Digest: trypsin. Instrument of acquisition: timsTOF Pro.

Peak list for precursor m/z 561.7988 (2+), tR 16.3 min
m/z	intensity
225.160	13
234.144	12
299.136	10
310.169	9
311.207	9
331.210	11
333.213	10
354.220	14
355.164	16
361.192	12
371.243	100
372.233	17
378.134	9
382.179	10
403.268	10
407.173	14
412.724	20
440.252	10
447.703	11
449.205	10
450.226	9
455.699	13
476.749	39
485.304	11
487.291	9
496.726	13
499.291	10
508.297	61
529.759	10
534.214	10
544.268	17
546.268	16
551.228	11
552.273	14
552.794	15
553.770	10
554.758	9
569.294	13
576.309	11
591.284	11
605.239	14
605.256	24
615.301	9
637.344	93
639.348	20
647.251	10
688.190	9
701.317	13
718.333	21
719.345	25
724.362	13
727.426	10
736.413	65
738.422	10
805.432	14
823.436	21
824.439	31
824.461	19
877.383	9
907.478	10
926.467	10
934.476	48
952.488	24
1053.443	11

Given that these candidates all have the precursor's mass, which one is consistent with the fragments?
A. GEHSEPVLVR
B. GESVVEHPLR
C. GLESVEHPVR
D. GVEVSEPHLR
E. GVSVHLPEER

Answer: C

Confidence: 0.99
Interpreted peaks: 310.17 -> y5-18^2, 371.24 -> y3, 476.75 -> y8^2, 508.30 -> y4, 552.79 -> precursor-18^2, 615.30 -> b6, 637.34 -> y5, 736.41 -> y6, 805.43 -> y7-18, 934.48 -> y8-18, 952.49 -> y8